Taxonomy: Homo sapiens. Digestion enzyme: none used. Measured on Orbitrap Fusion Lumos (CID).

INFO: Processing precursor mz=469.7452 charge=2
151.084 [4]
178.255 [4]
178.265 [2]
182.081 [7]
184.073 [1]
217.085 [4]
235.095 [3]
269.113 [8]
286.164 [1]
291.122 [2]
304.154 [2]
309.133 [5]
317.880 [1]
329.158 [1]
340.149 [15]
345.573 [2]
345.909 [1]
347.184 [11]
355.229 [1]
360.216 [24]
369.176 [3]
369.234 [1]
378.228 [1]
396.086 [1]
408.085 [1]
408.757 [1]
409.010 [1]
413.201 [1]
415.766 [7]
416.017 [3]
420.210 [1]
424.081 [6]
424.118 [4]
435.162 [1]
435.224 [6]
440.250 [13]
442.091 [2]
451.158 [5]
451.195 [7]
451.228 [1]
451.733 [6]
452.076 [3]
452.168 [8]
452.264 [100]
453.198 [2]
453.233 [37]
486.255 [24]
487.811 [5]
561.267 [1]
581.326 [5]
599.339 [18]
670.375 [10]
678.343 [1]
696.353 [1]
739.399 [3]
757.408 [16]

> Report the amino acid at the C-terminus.
Tyrosine, Y.

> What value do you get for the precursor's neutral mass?
937.476 Da [(m/z − 1.00728) × 2].

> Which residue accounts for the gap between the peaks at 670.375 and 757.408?
A residue mass of 87.032, that of serine (S), matches the observed gap of 87.033.

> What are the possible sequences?
1. EISGVIASY	0.98

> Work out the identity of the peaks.
182.081 y1; 269.113 y2; 340.149 y3; 453.233 y4; 696.353 y7; 486.255 b5; 599.339 b6; 670.375 b7; 757.408 b8; 435.224 y4-18; 678.343 y7-18; 369.176 b4-18; 581.326 b6-18; 739.399 b8-18

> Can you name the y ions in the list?
y1, y2, y3, y4 and y7.

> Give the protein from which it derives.
Copine-6 (CPNE6, O95741), residues 389 to 397.